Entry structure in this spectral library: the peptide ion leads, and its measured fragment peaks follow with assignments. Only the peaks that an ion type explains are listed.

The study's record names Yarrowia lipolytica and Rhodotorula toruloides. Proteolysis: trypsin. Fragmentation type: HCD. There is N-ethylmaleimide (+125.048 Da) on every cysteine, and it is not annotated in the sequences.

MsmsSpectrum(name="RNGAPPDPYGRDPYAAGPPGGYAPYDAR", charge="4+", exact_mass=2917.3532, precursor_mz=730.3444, mz_values=[127.09, 136.07, 155.08, 246.15, 252.13, 309.15, 310.14, 311.15, 399.21, 524.75, 533.75, 543.26, 566.94, 582.28, 585.95, 610.79, 621.30, 648.81, 692.34, 697.34, 708.34, 725.84, 778.87, 814.38, 849.90, 855.40, 869.90, 878.41, 912.42, 926.94, 969.44, 1003.97, 1032.49, 1048.48, 1066.49, 1106.02, 1114.02, 1149.53, 1163.55], intensity_values=[2, 3, 1, 9, 2, 2, 1, 5, 3, 1, 6, 3, 1, 35, 1, 4, 13, 9, 5, 2, 18, 1, 9, 18, 19, 3, 2, 100, 4, 3, 7, 2, 9, 8, 40, 1, 3, 4, 3], ann=["int(GP-CO)", "imm Y", "int(GP)", "y2", "int(GPP)", "int(GPPG)", "int(PPD)", "y5++", "b4", "y10-H2O++", "y10++", "b15+++", "b16+++", "y11++", "b17+++", "y12++", "y5", "b12++", "y6", "b13++", "b7", "p-H2O++++", "b14++", "b15++", "b16++", "y7", "b17-NH3++", "b17++", "y8", "b18++", "y9", "b20++", "b21++", "y10-H2O", "y10", "y21++", "b22++", "b23++", "y11"])
Reliability: high, 99%

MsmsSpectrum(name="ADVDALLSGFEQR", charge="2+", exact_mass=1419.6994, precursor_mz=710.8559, mz_values=[120.08, 159.08, 175.12, 185.13, 187.07, 215.10, 258.11, 286.14, 300.16, 303.18, 330.13, 399.22, 401.17, 413.24, 432.22, 444.21, 472.20, 557.29, 579.29, 585.29, 636.31, 698.37, 723.34, 785.40, 818.42, 836.42, 931.49, 949.51, 1020.55, 1135.57, 1234.63], intensity_values=[7, 3, 7, 3, 8, 8, 4, 12, 9, 12, 4, 4, 16, 4, 5, 6, 22, 8, 9, 23, 41, 8, 100, 3, 4, 97, 3, 48, 20, 25, 3], ann=["imm F", "a2", "y1", "int(AL)", "b2", "int(DV)", "int(EQ)", "b3", "int(DAL)", "y2", "int(DVD)", "int(VDAL)", "b4", "int(DALL)", "y3", "a5", "b5", "a6", "y4", "b6", "y5", "b7", "y6", "b8", "y7-H2O", "y7", "y8-H2O", "y8", "y9", "y10", "y11"])
Reliability: high, 99%

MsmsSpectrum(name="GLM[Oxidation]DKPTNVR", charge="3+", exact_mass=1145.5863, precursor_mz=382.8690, mz_values=[143.12, 158.09, 171.11, 175.12, 244.13, 263.07, 274.19, 293.67, 313.15, 349.20, 357.72, 361.54, 363.86, 371.20, 388.23, 391.17, 415.23, 456.75, 479.75, 488.75, 489.28, 568.32, 569.31, 586.33, 714.42, 829.45], intensity_values=[65, 2, 9, 10, 4, 7, 4, 13, 2, 3, 8, 3, 3, 2, 6, 2, 3, 15, 4, 35, 11, 5, 5, 100, 8, 4], ann=["a2", "y1-NH3", "b2", "y1", "int(DK)", "int(M[Oxidation]D)", "y2", "y5++", "int(PTN)", "y6-NH3++", "y6++", "p-CH4SO+++", "y9+++", "y3-NH3", "y3", "int(M[Oxidation]DK)", "y7++", "y8-CH4SO++", "y8-H2O++", "y8++", "y4", "y5-H2O", "y5-NH3", "y5", "y6", "y7"])
Reliability: high, 99%

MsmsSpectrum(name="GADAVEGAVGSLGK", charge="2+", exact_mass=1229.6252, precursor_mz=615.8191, mz_values=[129.07, 143.12, 147.11, 159.08, 171.11, 187.07, 204.13, 244.09, 258.11, 258.15, 286.14, 287.13, 315.13, 317.22, 357.18, 386.20, 396.19, 404.25, 414.20, 461.27, 515.25, 525.23, 543.24, 560.34, 606.82, 631.38, 671.30, 688.40, 799.43, 817.44, 916.51, 987.54, 1102.58], intensity_values=[9, 4, 2, 3, 3, 6, 8, 39, 2, 2, 4, 14, 38, 6, 2, 14, 3, 6, 16, 22, 2, 2, 5, 14, 4, 7, 3, 56, 13, 100, 38, 9, 6], ann=["b2", "int(AV-CO)", "y1", "int(AD-CO)", "int(AV)", "int(AD)", "y2", "b3", "int(ADA)", "int(GSL)", "int(DAV)", "a4", "b4", "y3", "int(ADAV)", "a5", "b5-H2O", "y4", "b5", "y5", "a6", "b6-H2O", "b6", "y6", "p-H2O++", "y7", "b8", "y8", "y9-H2O", "y9", "y10", "y11", "y12"])
Reliability: high, 99%

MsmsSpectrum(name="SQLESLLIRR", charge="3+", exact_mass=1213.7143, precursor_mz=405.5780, mz_values=[112.09, 175.12, 199.07, 215.14, 216.10, 243.13, 279.20, 312.15, 314.20, 330.17, 335.74, 379.26, 427.28, 434.77, 443.78, 500.32, 540.36, 555.35, 555.83, 557.39, 564.35, 653.45, 740.48, 757.50, 869.52], intensity_values=[1, 10, 2, 4, 16, 4, 2, 3, 2, 2, 2, 20, 3, 8, 31, 100, 6, 2, 45, 2, 4, 2, 7, 2, 2], ann=["imm R-NH3", "y1", "b2-NH3", "int(LE-CO)", "b2", "int(LE)", "y4++", "b3-NH3", "y2-NH3", "int(LES)", "y5++", "y6++", "y3-NH3", "y7-H2O++", "y7++", "y8++", "y4-NH3", "y9-H2O++", "y9-NH3++", "y4", "y9++", "y5-NH3", "y6-NH3", "y6", "y7-NH3"])
Reliability: high, 99%